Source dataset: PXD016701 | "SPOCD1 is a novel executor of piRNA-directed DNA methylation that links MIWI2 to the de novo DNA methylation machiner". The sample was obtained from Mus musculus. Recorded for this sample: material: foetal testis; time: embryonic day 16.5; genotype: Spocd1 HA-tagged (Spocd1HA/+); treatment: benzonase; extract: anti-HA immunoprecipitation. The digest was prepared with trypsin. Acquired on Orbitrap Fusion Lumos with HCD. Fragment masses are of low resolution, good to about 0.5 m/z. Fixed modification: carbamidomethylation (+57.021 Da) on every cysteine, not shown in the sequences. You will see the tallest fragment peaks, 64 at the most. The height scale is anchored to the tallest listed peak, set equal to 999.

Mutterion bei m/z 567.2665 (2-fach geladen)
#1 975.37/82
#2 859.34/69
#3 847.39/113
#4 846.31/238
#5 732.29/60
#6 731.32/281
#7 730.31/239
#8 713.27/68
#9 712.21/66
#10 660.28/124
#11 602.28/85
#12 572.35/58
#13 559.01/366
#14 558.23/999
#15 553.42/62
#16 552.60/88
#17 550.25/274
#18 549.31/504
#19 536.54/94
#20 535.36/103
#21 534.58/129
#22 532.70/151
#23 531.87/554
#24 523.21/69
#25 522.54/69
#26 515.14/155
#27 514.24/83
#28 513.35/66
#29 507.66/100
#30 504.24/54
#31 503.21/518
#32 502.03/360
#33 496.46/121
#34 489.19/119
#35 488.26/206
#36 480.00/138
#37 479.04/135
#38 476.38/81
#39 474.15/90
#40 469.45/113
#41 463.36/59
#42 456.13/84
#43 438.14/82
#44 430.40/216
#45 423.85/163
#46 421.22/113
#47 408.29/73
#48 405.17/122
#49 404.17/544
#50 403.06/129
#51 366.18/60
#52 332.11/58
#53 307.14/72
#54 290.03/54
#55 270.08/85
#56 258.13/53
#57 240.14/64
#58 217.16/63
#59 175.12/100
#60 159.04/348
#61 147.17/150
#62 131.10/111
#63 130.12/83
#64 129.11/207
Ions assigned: y(1)-H2O = 129.11, a(2) = 131.10, y(1) = 147.17, b(2) = 159.04, b(3)-H2O = 270.08, y(2)-NH3 = 290.03, y(2) = 307.14, y(6)++ = 366.18, b(4) = 403.06, y(3) = 404.17, y(3) isotope = 405.17, y(7)++ = 423.85, b(5)-H2O = 456.13, b(5) = 474.15, y(8)++ = 488.26, y(4)-H2O = 514.24, y(4)-NH3 = 515.14, y(9)++ = 531.87, parent-H2O++ = 558.23, b(6) = 602.28, y(5) = 660.28, b(7)-H2O = 712.21, b(7)-NH3 = 713.27, b(7) = 730.31, y(6) = 731.32, y(6) isotope = 732.29, y(7) = 846.31, y(7) isotope = 847.39, y(8) = 975.37
Best candidate: ASEDAKQPCK
Confidence: 99%
Lower-ranked matches: none found
Modified residues: only the fixed ones
Elemental formula: C45H76N14O18S
Monoisotopic mass: 1132.5183 Da
Precursor mass error: +0.2 ppm
Bond coverage: 9 of 9
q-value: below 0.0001
Protein's organism: Mus musculus